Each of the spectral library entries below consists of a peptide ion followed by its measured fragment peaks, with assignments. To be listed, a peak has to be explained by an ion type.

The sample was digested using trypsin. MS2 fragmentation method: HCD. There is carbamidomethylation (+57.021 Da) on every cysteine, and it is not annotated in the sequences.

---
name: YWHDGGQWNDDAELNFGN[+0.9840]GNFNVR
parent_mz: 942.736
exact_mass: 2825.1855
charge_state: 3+
msms:
- Mz: 159.092
  h: 22
  label: "immonium W"
- Mz: 175.119
  h: 15
  label: "y1"
- Mz: 187.072
  h: 4
  label: "internal DA"
- Mz: 201.087
  h: 4
  label: "internal AE"
- Mz: 228.134
  h: 12
  label: "internal LN"
- Mz: 234.123
  h: 5
  label: "internal NF-CO"
- Mz: 262.118
  h: 4
  label: "internal NF"
- Mz: 487.213
  h: 5
  label: "b3"
- Mz: 630.250
  h: 4
  label: "b10^2"
- Mz: 706.366
  h: 51
  label: "y6"
- Mz: 714.769
  h: 4
  label: "b12-NH3^2"
- Mz: 804.376
  h: 4
  label: "y7-NH3"
- Mz: 821.390
  h: 24
  label: "y7"
- Mz: 844.328
  h: 19
  label: "b7"
- Mz: 861.402
  h: 13
  label: "y8-NH3"
- Mz: 878.411
  h: 100
  label: "y8"
- Mz: 1025.484
  h: 36
  label: "y9"
- Mz: 1030.425
  h: 9
  label: "b8"
- Mz: 1122.499
  h: 13
  label: "y10-NH3"
- Mz: 1139.523
  h: 37
  label: "y10"
- Mz: 1144.481
  h: 10
  label: "b9"
- Mz: 1235.604
  h: 4
  label: "y11-NH3"
- Mz: 1236.597
  h: 5
  label: "y11-NH3+i"
- Mz: 1252.601
  h: 16
  label: "y11"
- Mz: 1357.501
  h: 4
  label: "b11-NH3"
- Mz: 1364.640
  h: 4
  label: "y12-NH3"
- Mz: 1374.511
  h: 5
  label: "b11"
- Mz: 1574.592
  h: 12
  label: "b13"
Confidence in the match: 0.98